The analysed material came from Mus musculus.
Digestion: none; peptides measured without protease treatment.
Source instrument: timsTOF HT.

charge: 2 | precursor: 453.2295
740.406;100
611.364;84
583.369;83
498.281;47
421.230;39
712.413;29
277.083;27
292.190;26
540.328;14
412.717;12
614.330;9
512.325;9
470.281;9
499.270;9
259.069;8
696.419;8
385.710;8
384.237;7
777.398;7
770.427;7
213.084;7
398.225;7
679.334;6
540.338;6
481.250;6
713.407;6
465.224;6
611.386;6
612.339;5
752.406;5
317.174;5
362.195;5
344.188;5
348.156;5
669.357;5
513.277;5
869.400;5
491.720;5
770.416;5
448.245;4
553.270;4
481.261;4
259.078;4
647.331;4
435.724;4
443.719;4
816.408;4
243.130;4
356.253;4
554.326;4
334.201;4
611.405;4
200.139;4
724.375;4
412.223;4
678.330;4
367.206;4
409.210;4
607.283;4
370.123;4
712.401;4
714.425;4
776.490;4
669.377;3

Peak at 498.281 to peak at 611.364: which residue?
The gap comes to 113.083. The residue that fits is leucine or isoleucine (L/I), residue mass 113.084.

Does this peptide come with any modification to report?
Yes (oxidation on M8).

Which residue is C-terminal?
M (methionine).

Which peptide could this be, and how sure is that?
1) AGVRNIEM[Oxidation] | secure

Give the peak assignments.
200.139 (a3), 277.083 (y2-H2O), 362.195 (b7-NH3(2+)), 367.206 (b4-NH3), 384.237 (b4), 421.230 (p-CH4SO(2+)), 481.250 (b5-NH3), 498.281 (b5), 513.277 (int RNIE), 583.369 (a6), 611.364 (b6), 614.330 (y5-CH4SO), 678.330 (y5), 712.413 (a7), 740.406 (b7), 770.416 (y7-CH4SO), 777.398 (y6), 816.408 (y7-H2O)

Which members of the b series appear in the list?
b4, b5, b6 and b7.

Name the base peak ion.
m/z 740.406: b7, the first 7 residues (AGVRNIE), charge 1+.

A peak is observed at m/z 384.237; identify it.
That peak, m/z 384.237, is b4: the first 4 residues (AGVR), charge 1+.